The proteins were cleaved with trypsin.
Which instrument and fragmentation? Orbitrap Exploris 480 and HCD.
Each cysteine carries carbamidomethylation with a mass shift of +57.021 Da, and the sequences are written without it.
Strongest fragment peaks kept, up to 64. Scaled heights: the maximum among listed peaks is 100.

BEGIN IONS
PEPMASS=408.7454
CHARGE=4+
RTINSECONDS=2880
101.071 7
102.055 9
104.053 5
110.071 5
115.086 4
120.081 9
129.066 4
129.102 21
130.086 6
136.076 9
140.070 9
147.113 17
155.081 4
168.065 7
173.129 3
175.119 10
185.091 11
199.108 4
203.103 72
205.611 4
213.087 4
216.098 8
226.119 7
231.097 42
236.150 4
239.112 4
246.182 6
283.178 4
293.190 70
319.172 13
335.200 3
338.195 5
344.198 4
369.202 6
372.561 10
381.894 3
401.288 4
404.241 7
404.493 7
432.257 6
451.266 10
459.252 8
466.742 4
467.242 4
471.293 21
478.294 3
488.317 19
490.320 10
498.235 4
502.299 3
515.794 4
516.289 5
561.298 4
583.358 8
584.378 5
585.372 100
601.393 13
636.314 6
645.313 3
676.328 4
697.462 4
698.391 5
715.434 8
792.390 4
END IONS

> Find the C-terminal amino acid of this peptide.
K, that is, lysine.

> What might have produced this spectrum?
#1 QAARPEPGKLLPQVK 0.99

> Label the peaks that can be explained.
| m/z | ion |
|---|---|
| 101.071 | a1 |
| 102.055 | imm(E) |
| 129.102 | y1-H2O |
| 130.086 | y1-NH3 |
| 147.113 | y1 |
| 205.611 | b4-NH3²⁺ |
| 236.150 | y4²⁺ |
| 246.182 | y2 |
| 404.241 | prec-H2O⁴⁺ |
| 404.493 | prec-NH3⁴⁺ |
| 459.252 | b9-H2O²⁺ |
| 471.293 | y4 |
| 478.294 | y13³⁺ |
| 490.320 | y9²⁺ |
| 515.794 | b10-H2O²⁺ |
| 516.289 | b10-NH3²⁺ |
| 584.378 | y5 |
| 636.314 | b6-NH3 |
| 697.462 | y6 |

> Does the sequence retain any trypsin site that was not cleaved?
1 (after K9).

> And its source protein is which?
Iron-sulfur cluster carrier protein (HMPREF2531_00634, A0A139LTD0, Bacteroides intestinalis), residues 95 to 109 (shared; other genes: 6).

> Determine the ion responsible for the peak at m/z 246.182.
m/z 246.182 = y2; the last 2 residues (VK), charge 1+.

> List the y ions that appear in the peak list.
y1, y2, y4, y5, y6, y9 and y13.